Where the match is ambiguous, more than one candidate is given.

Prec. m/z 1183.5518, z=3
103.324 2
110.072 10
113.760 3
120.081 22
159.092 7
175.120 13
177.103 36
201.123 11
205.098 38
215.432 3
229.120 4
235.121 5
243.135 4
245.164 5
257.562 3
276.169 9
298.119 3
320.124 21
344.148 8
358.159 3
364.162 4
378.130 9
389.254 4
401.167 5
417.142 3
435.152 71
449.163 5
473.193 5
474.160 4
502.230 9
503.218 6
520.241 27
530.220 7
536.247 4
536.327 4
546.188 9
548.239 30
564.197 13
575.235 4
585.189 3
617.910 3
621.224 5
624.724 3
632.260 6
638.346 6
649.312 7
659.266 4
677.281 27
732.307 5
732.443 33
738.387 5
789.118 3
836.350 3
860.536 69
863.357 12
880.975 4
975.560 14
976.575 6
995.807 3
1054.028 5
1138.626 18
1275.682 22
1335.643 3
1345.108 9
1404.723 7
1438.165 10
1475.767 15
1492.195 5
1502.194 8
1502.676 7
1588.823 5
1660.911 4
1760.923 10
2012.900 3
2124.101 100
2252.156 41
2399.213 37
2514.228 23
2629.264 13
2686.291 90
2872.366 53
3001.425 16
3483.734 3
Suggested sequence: GFDDIEWGDDFGAPHETAIAEHYDKPVFITR
Reliability: high, 99%
Modifications: none
Chemical formula: C162H226N40O51
Calculated monoisotopic mass: 3547.6321 Da
Precursor error: +0.4 ppm
Intensity explained: 85%
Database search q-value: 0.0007
From protein: Asparagine--tRNA ligase (asnS, P39772)
Location: 290-320
Taxon: Bacillus subtilis
Measured neutral mass: 3547.634 Da
Identified fragments: {"175.120": "y1", "276.169": "y2", "389.254": "y3", "536.327": "y4", "732.443": "y6", "860.536": "y7", "975.560": "y8", "1138.626": "y9", "1275.682": "y10", "638.346": "y10^2+", "1404.723": "y11", "1475.767": "y12", "738.387": "y12^2+", "1588.823": "y13", "1760.923": "y15", "880.975": "y15^2+", "2124.101": "y18", "2252.156": "y20", "2399.213": "y21", "2514.228": "y22", "2629.264": "y23", "2686.291": "y24", "2872.366": "y25", "3001.425": "y26", "205.098": "b2", "320.124": "b3", "435.152": "b4", "548.239": "b5", "677.281": "b6", "863.357": "b7", "1054.028": "y18-NH3^2+", "1492.195": "y26-H2O^2+", "417.142": "b4-H2O", "530.220": "b5-H2O", "659.266": "b6-H2O", "177.103": "a2", "520.241": "a5", "201.123": "int DI-CO", "229.120": "int DI", "235.121": "int PH", "243.135": "int IE", "344.148": "int DDI", "358.159": "int DIE", "364.162": "int PHE", "378.130": "int FDD", "474.160": "int WGDD", "536.247": "int PHETA", "110.072": "Imm-H", "120.081": "Imm-F", "159.092": "Imm-W"}

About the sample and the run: Sample: Bacillus subtilis subsp. subtilis str. 168. Sample conditions: strain: 168. The protease used was trypsin. Tandem mass spectra were obtained on Q Exactive.